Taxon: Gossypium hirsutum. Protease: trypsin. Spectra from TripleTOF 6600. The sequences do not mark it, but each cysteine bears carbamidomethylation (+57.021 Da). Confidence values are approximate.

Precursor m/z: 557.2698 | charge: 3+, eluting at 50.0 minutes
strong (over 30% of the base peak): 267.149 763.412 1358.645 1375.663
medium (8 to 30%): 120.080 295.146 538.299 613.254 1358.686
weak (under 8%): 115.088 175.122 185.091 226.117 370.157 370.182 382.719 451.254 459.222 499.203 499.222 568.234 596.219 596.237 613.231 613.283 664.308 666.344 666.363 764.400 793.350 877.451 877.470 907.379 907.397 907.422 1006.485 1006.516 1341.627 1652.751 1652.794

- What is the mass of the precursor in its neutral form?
  1668.788 Da, calculated as (m/z − 1.00728) × 3.

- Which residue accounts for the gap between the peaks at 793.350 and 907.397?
  Gap: 114.047 | Match: asparagine (N) | Residue mass: 114.043

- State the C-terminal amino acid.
  Arginine (R).

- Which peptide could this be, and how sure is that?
    FFPSGQENPQSYLR [near certain]

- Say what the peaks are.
  120.08 imm F; 175.12 y1; 185.09 internal PS; 226.12 internal PQ; 267.15 a2; 295.15 b2; 538.30 y4; 664.31 b6; 666.36 y5; 763.41 y6; 793.35 b7; 877.45 y7; 907.40 b8; 1006.49 y8; 1358.65 y12-NH3; 1375.66 y12

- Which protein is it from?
  Vicilin GC72-A (LOC107928550, A0A1U8LQ34), residues 312 to 325; it is shared, with other genes numbering 1.

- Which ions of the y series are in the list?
  y1, y4, y5, y6, y7, y8 and y12.

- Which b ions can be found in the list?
  b2, b6, b7 and b8.

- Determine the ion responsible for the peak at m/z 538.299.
  That's y4 at m/z 538.299, in other words the last 4 residues (SYLR), charge 1+.